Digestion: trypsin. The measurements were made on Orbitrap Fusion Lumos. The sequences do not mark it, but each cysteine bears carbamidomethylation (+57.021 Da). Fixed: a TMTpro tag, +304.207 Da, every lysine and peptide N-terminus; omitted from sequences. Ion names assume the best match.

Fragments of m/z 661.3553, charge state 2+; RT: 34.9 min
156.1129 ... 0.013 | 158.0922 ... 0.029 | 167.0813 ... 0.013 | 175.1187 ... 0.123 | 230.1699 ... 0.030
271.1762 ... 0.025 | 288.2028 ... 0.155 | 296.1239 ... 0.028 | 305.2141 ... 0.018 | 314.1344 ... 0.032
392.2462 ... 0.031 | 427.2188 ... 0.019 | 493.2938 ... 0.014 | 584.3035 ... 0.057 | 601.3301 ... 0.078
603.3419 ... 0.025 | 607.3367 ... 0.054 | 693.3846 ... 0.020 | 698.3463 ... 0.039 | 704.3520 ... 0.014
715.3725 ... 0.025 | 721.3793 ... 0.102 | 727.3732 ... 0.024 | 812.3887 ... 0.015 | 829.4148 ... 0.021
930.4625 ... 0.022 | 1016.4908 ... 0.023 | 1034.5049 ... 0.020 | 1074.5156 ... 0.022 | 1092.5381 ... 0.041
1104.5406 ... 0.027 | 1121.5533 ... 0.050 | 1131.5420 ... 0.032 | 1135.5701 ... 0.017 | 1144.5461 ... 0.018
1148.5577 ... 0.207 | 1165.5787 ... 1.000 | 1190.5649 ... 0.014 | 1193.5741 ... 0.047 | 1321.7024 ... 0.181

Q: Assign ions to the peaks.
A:
- y1 +R, 175.1187
- y2 +L, 288.2028
- y5 +PSE, 601.3301
- y6 +N, 715.3725
- y7 +N, 829.4148
- y8 +T, 930.4625
- b1 +S, 392.2462
- b2 +T, 493.2938
- b3 +N, 607.3367
- b4 +N, 721.3793
- b7 +PSE, 1034.5049
- y1-NH3, 158.0922
- y2-NH3, 271.1762
- y5-NH3, 584.3035
- y6-NH3, 698.3463
- y7-NH3, 812.3887
- b4-NH3, 704.3520
- b7-H2O, 1016.4908
- a4, 693.3846
- p, 1321.7024
- int. PSE-H2O, 296.1239
- int. PSE, 314.1344
- int. PSEL, 427.2188
- cleaved tag, 305.2141

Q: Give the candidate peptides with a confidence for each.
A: STNNPSELR (99%)

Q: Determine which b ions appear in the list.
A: b1, b2, b3, b4 and b7.

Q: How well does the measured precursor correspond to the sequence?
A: Calculated m/z: 661.3552; error: +0.2 ppm.

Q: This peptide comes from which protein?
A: COP9 signalosome complex subunit 3 (Cops3, O88543), residues 268 to 276; the same sequence is also encoded elsewhere (other genes: 1).

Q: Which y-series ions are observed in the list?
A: y1, y2, y5, y6, y7 and y8.